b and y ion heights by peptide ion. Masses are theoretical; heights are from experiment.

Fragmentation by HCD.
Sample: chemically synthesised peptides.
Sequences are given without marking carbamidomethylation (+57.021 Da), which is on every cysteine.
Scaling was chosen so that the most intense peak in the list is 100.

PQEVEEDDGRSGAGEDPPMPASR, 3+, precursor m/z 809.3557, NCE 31
(175.1190 | 6) [y1]
(226.1186 | 32) [b2]
(355.1612 | 22) [b3]
(378.1971 | 8) [y7++]
(430.2408 | 5) [y4]
(454.2296 | 7) [b4]
(583.2722 | 4) [b5]
(658.3341 | 6) [y6]
(742.8492 | 12) [y15++]
(755.3868 | 100) [y7]
(800.3626 | 12) [y16++]
(827.3417 | 4) [b7]
(836.3401 | 18) [b16++]
(857.8761 | 4) [y17++]
(922.3974 | 7) [y18++]
(942.3687 | 2) [b8]
(986.9187 | 13) [y19++]
(1036.4529 | 12) [y20++]
(1100.9742 | 17) [y21++]
(1165.0035 | 4) [y22++]

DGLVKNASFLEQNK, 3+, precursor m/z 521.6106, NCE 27
(147.1128 | 5) [y1]
(173.0557 | 7) [b2]
(261.1557 | 17) [y2]
(286.1397 | 24) [b3]
(314.1767 | 2) [b6++]
(316.1741 | 19) [y5++]
(349.6952 | 3) [b7++]
(385.2082 | 10) [b4]
(389.2143 | 16) [y3]
(389.7083 | 10) [y6++]
(393.2112 | 4) [b8++]
(513.3031 | 2) [b5]
(518.2569 | 80) [y4]
(589.8118 | 22) [y10++]
(627.3461 | 11) [b6]
(631.3409 | 100) [y5]
(639.3461 | 45) [y11++]
(695.8881 | 7) [y12++]
(698.3832 | 23) [b7]
(724.3988 | 2) [y13++]
(778.4094 | 48) [y6]
(785.4152 | 33) [b8]
(865.4414 | 8) [y7]
(932.4836 | 29) [b9]
(936.4785 | 4) [y8]
(1050.5215 | 8) [y9]

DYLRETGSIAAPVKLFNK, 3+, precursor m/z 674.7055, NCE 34
(147.1128 | 15) [y1]
(261.1557 | 15) [y2]
(261.1577 | 15) [y4++]
(279.0975 | 7) [b2]
(374.7394 | 2) [y6++]
(389.6901 | 2) [b6++]
(392.1816 | 1) [b3]
(408.2242 | 17) [y3]
(418.2009 | 2) [b7++]
(423.2658 | 63) [y7++]
(458.7844 | 14) [y8++]
(461.7169 | 15) [b8++]
(494.3029 | 6) [y9++]
(518.2589 | 7) [b9++]
(521.3082 | 28) [y4]
(548.2827 | 4) [b4]
(550.8450 | 1) [y10++]
(553.7775 | 6) [b10++]
(649.4032 | 32) [y5]
(677.3253 | 3) [b5]
(748.4716 | 13) [y6]
(778.3730 | 2) [b6]
(807.9461 | 5) [b15++]
(835.3945 | 13) [b7]
(845.5244 | 80) [y7]
(872.5094 | 2) [y16++]
(881.4803 | 3) [b16++]
(916.5615 | 22) [y8]
(922.4265 | 100) [b8]
(938.5018 | 1) [b17++]
(987.5986 | 19) [y9]
(1035.5105 | 36) [b9]
(1106.5476 | 28) [b10]
(1177.5848 | 21) [b11]
(1373.7059 | 1) [b13]

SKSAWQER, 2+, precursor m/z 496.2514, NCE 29
(175.1190 | 8) [y1]
(216.1343 | 25) [b2]
(303.1663 | 4) [b3]
(304.1616 | 3) [y2]
(374.2034 | 2) [b4]
(432.2201 | 8) [y3]
(452.7354 | 6) [y7++]
(618.2994 | 14) [y4]
(689.3365 | 20) [y5]
(776.3686 | 100) [y6]

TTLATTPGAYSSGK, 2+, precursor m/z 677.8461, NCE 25
(147.1128 | 2) [y1]
(203.1026 | 21) [b2]
(204.1343 | 3) [y2]
(291.1663 | 3) [y3]
(316.1867 | 17) [b3]
(378.1983 | 5) [y4]
(383.6901 | 4) [y8++]
(387.2238 | 23) [b4]
(484.7378 | 2) [y10++]
(488.2715 | 8) [b5]
(541.2617 | 5) [y5]
(576.7984 | 8) [y12++]
(589.3192 | 6) [b6]
(612.2988 | 2) [y6]
(766.3730 | 100) [y8]
(867.4207 | 35) [y9]
(968.4683 | 58) [y10]
(1039.5055 | 39) [y11]
(1152.5895 | 16) [y12]

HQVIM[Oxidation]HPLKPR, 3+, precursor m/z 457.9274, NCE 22
(175.1190 | 22) [y1]
(266.1248 | 43) [b2]
(272.1717 | 27) [y2]
(305.7054 | 68) [y5++]
(381.6894 | 27) [b6++]
(553.8288 | 100) [y9++]
(610.4035 | 59) [y5]
(617.8581 | 92) [y10++]
(762.3716 | 24) [b6]

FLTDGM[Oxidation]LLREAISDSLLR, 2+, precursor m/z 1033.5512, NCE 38
(175.1190 | 73) [y1]
(261.1598 | 14) [b2]
(288.2030 | 6) [y2]
(362.2074 | 4) [b3]
(488.3191 | 100) [y4]
(690.3781 | 17) [y6]
(693.4092 | 11) [y12++]
(795.4376 | 14) [y14++]
(803.4622 | 5) [y7]
(874.4993 | 17) [y8]
(1003.5419 | 19) [y9]

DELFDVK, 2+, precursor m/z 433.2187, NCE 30
(147.1128 | 39) [y1]
(245.0768 | 79) [b2]
(246.1812 | 81) [y2]
(358.1609 | 9) [b3]
(361.2082 | 27) [y3]
(508.2766 | 72) [y4]
(621.3607 | 100) [y5]

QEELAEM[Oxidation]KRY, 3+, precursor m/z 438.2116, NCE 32
(182.0812 | 9) [y1]
(258.1085 | 5) [b2]
(307.1600 | 31) [y4++]
(338.1823 | 35) [y2]
(371.6812 | 13) [y5++]
(387.1510 | 4) [b3]
(407.1998 | 100) [y6++]
(463.7419 | 47) [y7++]
(466.2773 | 52) [y3]
(528.2631 | 20) [y8++]
(566.2768 | 4) [b9++]
(592.7844 | 4) [y9++]
(613.3126 | 40) [y4]
(742.3552 | 36) [y5]
(813.3923 | 45) [y6]
(926.4764 | 4) [y7]

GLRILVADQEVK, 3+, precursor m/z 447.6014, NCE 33
(147.1128 | 10) [y1]
(164.1106 | 1) [b3++]
(171.1128 | 4) [b2]
(220.6526 | 3) [b4++]
(246.1812 | 19) [y2]
(277.1947 | 5) [b5++]
(309.6583 | 1) [y5++]
(326.7289 | 1) [b6++]
(327.2139 | 22) [b3]
(345.1768 | 1) [y6++]
(375.2238 | 7) [y3]
(440.2980 | 30) [b4]
(503.2824 | 19) [y4]
(553.3820 | 100) [b5]
(585.8457 | 2) [y10++]
(618.3093 | 39) [y5]
(652.4504 | 29) [b6]
(689.3464 | 74) [y6]
(723.4875 | 4) [b7]
(788.4149 | 14) [y7]
(838.5145 | 3) [b8]
(901.4989 | 1) [y8]
(966.5731 | 1) [b9]
(1095.6157 | 1) [b10]